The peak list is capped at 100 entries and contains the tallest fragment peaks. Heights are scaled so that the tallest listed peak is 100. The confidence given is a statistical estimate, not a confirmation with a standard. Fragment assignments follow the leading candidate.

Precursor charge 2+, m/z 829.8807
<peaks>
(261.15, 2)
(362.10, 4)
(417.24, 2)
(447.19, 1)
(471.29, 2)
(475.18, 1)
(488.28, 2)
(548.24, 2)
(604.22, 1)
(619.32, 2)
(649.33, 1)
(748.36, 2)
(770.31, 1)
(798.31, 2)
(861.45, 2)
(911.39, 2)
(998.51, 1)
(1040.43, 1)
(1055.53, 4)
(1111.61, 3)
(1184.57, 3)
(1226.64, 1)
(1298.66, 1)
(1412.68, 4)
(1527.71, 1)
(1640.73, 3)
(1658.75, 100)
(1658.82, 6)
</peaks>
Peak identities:
* 261.15 = y2 +NK
* 417.24 = y4 +GV
* 488.28 = y5 +A
* 619.32 = y6 +M
* 748.36 = y7 +E
* 861.45 = y8 +L
* 998.51 = y9 +H
* 1055.53 = y10 +G
* 1184.57 = y11 +E
* 649.33 = y12++ +I
* 1412.68 = y13 +D
* 1527.71 = y14 +D
* 362.10 = b3 +MDD
* 475.18 = b4 +I
* 604.22 = b5 +E
* 798.31 = b7 +GH
* 911.39 = b8 +L
* 1040.43 = b9 +E
* 447.19 = b8-H2O++
* 770.31 = a7
* 1658.75 = precursor
Candidate peptides:
  MDDIEGHLEMAGVNK (firm)
Error: +1.7 ppm
Matched intensity: 88%
Backbone bonds with an ion: 12 of 14
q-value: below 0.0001
Source protein: DNA-directed RNA polymerase subunit beta (rpoB, B8GZW7)
Organism: Caulobacter vibrioides
Probably co-isolated: VEGFDPSTVQQPINK, 2+, precursor 829.92. Ions: y4 471.29, b5 548.24, y10 1111.61, y11 1226.64

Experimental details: The sample comes from Caulobacter vibrioides NA1000. Experimental condition: strain: NA1000; material: whole cells. Digestion protease: trypsin. The measurements were made on timsTOF Pro.